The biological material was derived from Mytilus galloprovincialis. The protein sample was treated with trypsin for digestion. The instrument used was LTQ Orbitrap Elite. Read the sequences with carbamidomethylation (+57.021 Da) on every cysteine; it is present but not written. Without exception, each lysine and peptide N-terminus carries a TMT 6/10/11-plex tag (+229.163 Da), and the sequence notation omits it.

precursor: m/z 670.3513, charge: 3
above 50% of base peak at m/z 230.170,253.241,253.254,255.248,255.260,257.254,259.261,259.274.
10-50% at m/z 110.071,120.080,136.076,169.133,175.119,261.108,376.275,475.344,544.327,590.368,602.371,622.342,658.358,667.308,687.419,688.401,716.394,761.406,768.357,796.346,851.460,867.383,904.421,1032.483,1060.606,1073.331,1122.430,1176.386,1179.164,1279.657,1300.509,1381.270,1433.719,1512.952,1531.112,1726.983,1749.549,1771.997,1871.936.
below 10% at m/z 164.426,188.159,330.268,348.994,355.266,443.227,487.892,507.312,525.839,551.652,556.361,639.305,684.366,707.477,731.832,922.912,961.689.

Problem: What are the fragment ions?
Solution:
| m/z | ion |
|---|---|
| 376.275 | y1 |
| 475.344 | y2 |
| 590.368 | y3 |
| 687.419 | y4 |
| 667.308 | b4 |
| 796.346 | b5 |
| 867.383 | b6 |
| 639.305 | a4 |
| 136.076 | Y immonium |
| 230.170 | cleaved tag |

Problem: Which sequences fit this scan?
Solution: {"GGYCEAINLDPDVK": "99%"}

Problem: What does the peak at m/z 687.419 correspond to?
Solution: m/z 687.419 is labelled y4, which refers to the last 4 residues (PDVK), charge 1+.

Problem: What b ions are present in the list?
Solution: b4, b5 and b6.

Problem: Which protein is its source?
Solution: alanine transaminase (MGAL_10B083291, A0A8B6CBI6), residues 337 to 350.